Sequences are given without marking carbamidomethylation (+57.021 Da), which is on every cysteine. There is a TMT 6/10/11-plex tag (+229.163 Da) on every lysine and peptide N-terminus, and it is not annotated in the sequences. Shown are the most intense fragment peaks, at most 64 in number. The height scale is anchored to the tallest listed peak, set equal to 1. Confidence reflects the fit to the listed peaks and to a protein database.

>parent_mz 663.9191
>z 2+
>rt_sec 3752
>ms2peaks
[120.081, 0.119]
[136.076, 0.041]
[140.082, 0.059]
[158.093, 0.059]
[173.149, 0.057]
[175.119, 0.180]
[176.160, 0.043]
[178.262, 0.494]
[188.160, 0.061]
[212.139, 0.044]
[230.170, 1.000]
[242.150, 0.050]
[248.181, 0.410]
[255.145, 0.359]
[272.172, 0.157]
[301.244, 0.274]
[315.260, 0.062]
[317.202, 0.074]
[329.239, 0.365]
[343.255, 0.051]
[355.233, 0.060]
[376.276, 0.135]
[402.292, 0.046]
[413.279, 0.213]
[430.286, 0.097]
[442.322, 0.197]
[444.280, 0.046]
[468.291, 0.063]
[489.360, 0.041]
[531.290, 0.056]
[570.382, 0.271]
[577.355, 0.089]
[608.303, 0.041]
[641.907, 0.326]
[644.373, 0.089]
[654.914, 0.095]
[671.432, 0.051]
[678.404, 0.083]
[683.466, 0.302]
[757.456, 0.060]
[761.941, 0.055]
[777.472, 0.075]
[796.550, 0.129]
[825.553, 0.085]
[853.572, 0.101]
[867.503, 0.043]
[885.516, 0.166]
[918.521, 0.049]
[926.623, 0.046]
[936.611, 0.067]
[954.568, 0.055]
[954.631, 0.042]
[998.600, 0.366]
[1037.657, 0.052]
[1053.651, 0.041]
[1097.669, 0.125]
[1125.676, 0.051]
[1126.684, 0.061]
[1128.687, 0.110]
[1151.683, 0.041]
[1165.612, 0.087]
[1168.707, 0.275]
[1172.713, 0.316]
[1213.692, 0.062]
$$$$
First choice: VIQLLGTTPR
How sure: confident, 99%
PTMs: only the fixed ones
Formula: C57[13C]4H108N15[15N]O16
Theoretical neutral mass: 1325.8234 Da
Explained intensity: 50%
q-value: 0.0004
Taxon: Cricetulus griseus
Measured neutral mass: 1325.824 Da
Order taken from the database: none
Peak assignments: 230.17 = tag ion, 998.60 = y9, 329.24 = b1, 255.15 = y2-NH3, 683.47 = b4, 301.24 = a1, 570.38 = b3, 442.32 = b2, 175.12 = y1, 885.52 = y8, 272.17 = y2, 796.55 = b5, 853.57 = b6, 654.91 = p-H2O^2, 644.37 = y6, 936.61 = b7-H2O, 757.46 = y7, 355.23 = int IQL, 158.09 = y1-NH3, 531.29 = y5, 1037.66 = b8-H2O, 867.50 = y8-H2O

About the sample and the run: The material is from Cricetulus griseus. The sample: tmt channels: CHO-K1-IgG cells, CHL-YN-IgG cells, lung tissue (triplicates); fraction: 23. The protein sample was treated with trypsin for digestion. Setup: Orbitrap Fusion Lumos, HCD.